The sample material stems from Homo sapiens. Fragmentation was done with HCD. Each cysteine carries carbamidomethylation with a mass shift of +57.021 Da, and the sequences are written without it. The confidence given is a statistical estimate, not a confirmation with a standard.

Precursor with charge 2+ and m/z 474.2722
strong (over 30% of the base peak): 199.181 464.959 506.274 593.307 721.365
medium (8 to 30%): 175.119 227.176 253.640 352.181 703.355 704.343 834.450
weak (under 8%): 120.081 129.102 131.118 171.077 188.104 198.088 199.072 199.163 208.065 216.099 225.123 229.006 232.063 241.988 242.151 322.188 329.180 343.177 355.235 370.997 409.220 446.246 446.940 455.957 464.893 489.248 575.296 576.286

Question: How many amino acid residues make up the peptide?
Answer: 8 residues in total.

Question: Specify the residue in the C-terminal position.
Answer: It is arginine (R).

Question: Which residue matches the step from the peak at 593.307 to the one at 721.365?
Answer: Spacing 128.058 -> glutamine (Q), residue mass 128.059.

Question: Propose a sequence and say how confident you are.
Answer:
#1 ILQSPSFR [0.99]

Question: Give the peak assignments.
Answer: 721.365 y(6) | 593.307 y(5) | 199.181 a(2) | 506.274 y(4) | 704.343 y(6)-NH3 | 352.181 y(6)-H2O++ | 834.450 y(7) | 227.176 b(2) | 703.355 y(6)-H2O | 253.640 y(4)++ | 175.119 y(1) | 409.220 y(3) | 489.248 y(4)-NH3 | 242.151 internal LQ | 322.188 y(2) | 120.081 immonium F | 355.235 b(3) | 575.296 y(5)-H2O | 198.088 internal QS-H2O | 216.099 internal QS | 188.104 internal QS-CO

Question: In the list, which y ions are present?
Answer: y1, y2, y3, y4, y5, y6 and y7.

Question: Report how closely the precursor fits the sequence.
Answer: Referenced to the computed m/z of 474.2691, the error is +6.6 ppm.

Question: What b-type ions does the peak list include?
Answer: b2 and b3.